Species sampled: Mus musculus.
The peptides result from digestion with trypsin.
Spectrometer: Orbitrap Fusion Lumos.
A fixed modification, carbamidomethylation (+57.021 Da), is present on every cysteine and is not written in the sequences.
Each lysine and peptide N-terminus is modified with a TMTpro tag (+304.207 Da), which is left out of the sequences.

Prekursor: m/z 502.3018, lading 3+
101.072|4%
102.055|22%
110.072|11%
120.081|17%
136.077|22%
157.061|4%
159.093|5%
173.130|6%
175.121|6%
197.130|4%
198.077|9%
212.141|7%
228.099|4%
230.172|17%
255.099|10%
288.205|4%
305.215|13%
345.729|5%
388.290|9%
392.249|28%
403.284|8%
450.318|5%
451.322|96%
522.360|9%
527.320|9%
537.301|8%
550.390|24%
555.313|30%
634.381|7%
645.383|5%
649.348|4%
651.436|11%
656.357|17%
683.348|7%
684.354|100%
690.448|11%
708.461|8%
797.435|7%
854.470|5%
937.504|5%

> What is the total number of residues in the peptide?
A total of 8 residues.

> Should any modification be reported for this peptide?
No modification to report.

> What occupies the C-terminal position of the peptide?
Lysine [K].

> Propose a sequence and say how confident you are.
SYEIGTVK
Posterior probability: 99%

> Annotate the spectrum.
684.354: b3
451.322: y1
555.313: b2
392.249: b1
550.390: y2
102.055: imm E
136.077: imm Y
656.357: a3
305.215: whole tag
651.436: y3
690.448: y4-H2O
527.320: a2
708.461: y4
537.301: b2-H2O
797.435: b4
854.470: b5
937.504: b6-H2O
345.729: y4-H2O^2+